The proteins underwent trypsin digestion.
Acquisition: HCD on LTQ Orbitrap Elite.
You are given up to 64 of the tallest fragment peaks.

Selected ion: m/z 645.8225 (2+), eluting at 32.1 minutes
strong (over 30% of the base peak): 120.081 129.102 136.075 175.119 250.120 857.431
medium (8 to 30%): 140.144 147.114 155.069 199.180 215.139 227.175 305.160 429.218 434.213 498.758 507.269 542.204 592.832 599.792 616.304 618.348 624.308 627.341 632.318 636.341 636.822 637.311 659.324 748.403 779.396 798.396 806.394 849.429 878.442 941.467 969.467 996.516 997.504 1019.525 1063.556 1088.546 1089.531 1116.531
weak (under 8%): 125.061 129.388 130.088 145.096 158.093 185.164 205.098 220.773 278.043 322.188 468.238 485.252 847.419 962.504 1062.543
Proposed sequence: [Carbamidomethyl]-GYRPQFYFR
Confidence: 0.60
Could also be: anything else 0.40
Precursor neutral mass: 1289.630 Da
Peak identities: 120.081 immonium F | 136.075 immonium Y | 158.093 y1-NH3 | 175.119 y1 | 250.120 a2 | 305.160 y2-NH3 | 322.188 y2 | 429.218 y6++ | 434.213 b3 | 485.252 y3 | 498.758 y7-NH3++ | 507.269 y7++ | 632.318 y4 | 636.822 precursor-H2O++ | 637.311 precursor-NH3++ | 659.324 b5 | 806.394 b6 | 857.431 y6 | 941.467 a7 | 969.467 b7 | 996.516 y7-NH3 | 1116.531 b8